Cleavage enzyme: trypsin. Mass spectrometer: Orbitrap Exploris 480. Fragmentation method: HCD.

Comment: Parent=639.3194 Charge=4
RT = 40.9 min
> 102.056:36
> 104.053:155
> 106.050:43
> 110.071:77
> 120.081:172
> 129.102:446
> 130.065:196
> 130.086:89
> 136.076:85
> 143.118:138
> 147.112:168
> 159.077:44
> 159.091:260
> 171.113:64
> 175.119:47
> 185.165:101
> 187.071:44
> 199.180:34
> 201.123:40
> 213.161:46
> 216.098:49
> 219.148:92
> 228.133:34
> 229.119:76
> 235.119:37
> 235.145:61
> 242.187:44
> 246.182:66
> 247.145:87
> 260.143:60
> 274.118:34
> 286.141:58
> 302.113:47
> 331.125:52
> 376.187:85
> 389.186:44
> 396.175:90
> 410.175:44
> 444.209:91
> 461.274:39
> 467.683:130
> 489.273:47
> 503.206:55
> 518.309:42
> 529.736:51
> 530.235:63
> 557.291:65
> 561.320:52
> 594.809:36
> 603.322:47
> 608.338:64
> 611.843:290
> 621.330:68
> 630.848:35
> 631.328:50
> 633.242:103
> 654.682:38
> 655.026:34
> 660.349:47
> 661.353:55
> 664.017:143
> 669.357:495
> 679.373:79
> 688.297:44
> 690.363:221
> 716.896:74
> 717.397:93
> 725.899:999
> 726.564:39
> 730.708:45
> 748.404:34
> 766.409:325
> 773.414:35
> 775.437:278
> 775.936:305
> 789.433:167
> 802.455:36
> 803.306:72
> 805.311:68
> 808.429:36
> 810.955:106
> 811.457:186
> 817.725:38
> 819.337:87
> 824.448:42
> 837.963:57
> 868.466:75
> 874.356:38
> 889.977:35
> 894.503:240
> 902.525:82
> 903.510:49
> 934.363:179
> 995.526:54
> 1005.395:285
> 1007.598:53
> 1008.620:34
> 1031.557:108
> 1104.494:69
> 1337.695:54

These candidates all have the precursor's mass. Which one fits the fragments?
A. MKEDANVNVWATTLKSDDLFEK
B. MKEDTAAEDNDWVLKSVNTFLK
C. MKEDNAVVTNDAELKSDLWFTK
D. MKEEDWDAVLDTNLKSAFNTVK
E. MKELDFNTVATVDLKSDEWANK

Selected: D, MKEEDWDAVLDTNLKSAFNTVK.

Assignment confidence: almost certain
What each peak is: y1 147.112, y2 246.182, y4 461.274, y5 608.338, y6 679.373, y7 766.409, y8 894.503, y9 1007.598, y10^2 561.320, y11^2 611.843, y12 1337.695, y12^2 669.357, y13^2 725.899, y14^2 775.437, y15^2 810.955, y16^2 868.466, b2 260.143, b3 389.186, b5 633.242, b6 819.337, b6^2 410.175, b7 934.363, b7^2 467.683, b8 1005.395, b8^2 503.206, y1-H2O 129.102, y1-NH3 130.086, y7-H2O 748.404, y11-NH3^2 603.322, y12-H2O^2 660.349, y13-H2O^2 716.896, y13-NH3^2 717.397, internal AV-CO 143.118, internal SA 159.077, internal AV 171.113, internal VL-CO 185.165, internal DA 187.071, internal TV 201.123, internal VL 213.161, internal TN 216.098, internal NL 228.133, internal LD 229.119, internal LK 242.187, internal DW-CO 274.118, internal DAV 286.141, internal DW 302.113, internal DTN 331.125, internal LDTN 444.209, imm. E 102.056, imm. M 104.053, imm. F 120.081, imm. W 159.091, y14^2 13C 775.936, y15^2 13C 811.457